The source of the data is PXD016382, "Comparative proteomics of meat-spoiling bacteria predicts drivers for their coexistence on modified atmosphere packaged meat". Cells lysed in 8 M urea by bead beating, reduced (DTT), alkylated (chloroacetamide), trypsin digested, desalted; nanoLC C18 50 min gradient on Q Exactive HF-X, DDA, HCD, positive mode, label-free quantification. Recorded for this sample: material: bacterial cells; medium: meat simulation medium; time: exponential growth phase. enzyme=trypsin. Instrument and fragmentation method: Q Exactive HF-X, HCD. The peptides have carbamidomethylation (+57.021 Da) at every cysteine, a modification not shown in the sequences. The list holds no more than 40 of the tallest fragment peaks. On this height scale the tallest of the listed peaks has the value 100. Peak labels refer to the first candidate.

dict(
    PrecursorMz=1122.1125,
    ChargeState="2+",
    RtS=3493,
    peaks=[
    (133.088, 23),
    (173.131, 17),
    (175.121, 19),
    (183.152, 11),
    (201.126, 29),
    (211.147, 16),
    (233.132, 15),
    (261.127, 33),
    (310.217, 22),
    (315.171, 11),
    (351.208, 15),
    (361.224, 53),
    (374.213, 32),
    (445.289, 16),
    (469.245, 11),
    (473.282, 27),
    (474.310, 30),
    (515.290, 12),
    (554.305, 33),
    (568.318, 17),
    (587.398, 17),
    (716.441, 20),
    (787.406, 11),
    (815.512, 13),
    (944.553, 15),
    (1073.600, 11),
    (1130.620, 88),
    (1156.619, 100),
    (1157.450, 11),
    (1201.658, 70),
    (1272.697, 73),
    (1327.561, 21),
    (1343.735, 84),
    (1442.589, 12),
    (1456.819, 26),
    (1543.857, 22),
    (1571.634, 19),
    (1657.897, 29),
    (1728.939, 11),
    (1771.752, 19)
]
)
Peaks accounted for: 175.12 = y1; 361.22 = y3; 474.31 = y4; 587.40 = y5; 716.44 = y6; 815.51 = y7; 944.55 = y8; 1073.60 = y9; 1130.62 = y10; 1201.66 = y11; 1272.70 = y12; 1343.74 = y13; 1456.82 = y14; 1543.86 = y15; 1657.90 = y16; 1728.94 = y17; 201.13 = b2; 515.29 = b5; 787.41 = b8; 568.32 = b6-H2O; 173.13 = a2; 315.17 = int VNT
Top hit: TVVNTANSLAAAGEEVEIISVR (99%)
Mods: none
Monoisotopic mass: 2242.1805 Da
Mass error: +13.3 ppm
Cleavages seen: 17 of 21
Source protein: Glycosyltransferase family 4 protein (CNY62_02900, A0A1D2KXV3)
Order taken from the database: T1-V2, V3-T5, S20-V21